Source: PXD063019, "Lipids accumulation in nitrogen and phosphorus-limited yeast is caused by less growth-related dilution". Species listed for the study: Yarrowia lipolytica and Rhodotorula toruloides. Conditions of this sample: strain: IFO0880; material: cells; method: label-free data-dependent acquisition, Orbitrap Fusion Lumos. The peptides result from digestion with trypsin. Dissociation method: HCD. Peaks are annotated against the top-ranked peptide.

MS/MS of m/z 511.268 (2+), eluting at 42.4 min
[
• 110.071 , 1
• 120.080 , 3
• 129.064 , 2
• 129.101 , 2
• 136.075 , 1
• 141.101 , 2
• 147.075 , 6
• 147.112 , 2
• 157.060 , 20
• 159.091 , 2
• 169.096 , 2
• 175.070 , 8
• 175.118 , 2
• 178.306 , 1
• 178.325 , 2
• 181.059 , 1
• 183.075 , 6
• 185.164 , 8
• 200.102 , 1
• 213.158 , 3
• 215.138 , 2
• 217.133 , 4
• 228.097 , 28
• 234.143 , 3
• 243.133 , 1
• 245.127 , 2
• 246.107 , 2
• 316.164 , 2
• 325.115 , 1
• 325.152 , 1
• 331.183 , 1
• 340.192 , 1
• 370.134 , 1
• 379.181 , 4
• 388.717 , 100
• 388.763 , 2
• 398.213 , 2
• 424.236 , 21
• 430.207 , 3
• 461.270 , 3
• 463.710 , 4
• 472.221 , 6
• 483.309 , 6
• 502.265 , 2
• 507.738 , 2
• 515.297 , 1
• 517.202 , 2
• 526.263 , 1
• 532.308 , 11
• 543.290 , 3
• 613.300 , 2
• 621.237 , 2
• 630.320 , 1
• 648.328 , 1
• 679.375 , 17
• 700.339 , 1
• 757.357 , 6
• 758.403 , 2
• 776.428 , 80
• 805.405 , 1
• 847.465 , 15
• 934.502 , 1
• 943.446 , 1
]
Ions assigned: 147.112 is y1, 234.143 is y2, 461.270 is y4, 532.308 is y5, 679.375 is y6, 340.192 is y6^2, 776.428 is y7, 388.717 is y7^2, 847.465 is y8, 424.236 is y8^2, 934.502 is y9, 175.070 is b2, 246.107 is b3, 129.101 is y1-H2O, 331.183 is y6-H2O^2, 157.060 is b2-H2O, 228.097 is b3-H2O, 325.152 is b4-H2O, 472.221 is b5-H2O, 147.075 is a2, 502.265 is precursor-H2O^2, 141.101 is int. AP-CO, 169.096 is int. AP, 217.133 is int. PF-CO, 245.127 is int. PF, 316.164 is int. APF, 430.207 is int. PFAN, 543.290 is int. PFANL, 630.320 is int. PFANLS, 120.080 is immonium F
Plausible peptides:
1. SSAPFANLSK: 99%
Modified residues: none
Calculated monoisotopic mass: 1020.5240 Da
Intensity explained: 82%
Cleavages seen: 8 of 9
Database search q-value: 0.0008
Order not shown by the fragments: N7-L8